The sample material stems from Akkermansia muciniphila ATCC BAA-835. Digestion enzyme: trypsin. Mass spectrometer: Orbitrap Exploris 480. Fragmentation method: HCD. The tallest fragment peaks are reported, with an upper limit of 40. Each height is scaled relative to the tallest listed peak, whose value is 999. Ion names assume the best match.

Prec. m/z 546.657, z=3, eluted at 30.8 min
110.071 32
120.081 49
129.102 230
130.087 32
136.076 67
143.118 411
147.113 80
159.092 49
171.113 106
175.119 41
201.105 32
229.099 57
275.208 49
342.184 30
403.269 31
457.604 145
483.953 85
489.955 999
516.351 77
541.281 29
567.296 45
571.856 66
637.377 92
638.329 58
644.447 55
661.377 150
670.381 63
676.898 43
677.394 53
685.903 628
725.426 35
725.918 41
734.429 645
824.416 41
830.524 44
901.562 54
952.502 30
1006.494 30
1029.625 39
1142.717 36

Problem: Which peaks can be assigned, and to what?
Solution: 147.113 (y1); 275.208 (y2); 403.269 (y3); 516.351 (y4); 644.447 (y5); 830.524 (y6); 901.562 (y7); 1029.625 (y8); 571.856 (y9^2+); 637.377 (y10^2+); 685.903 (y11^2+); 457.604 (y11^3+); 734.429 (y12^2+); 489.955 (y12^3+); 171.113 (b2); 129.102 (y1-H2O); 130.087 (y1-NH3); 677.394 (y11-NH3^2+); 725.918 (y12-NH3^2+); 143.118 (a2); 201.105 (int PM-CO); 229.099 (int PM); 342.184 (int PML); 541.281 (int PMLQA); 567.296 (int PPMLQ); 638.329 (int PPMLQA); 159.092 (imm(W))

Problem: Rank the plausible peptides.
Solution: GLPPMLQAWKLQKK (99%)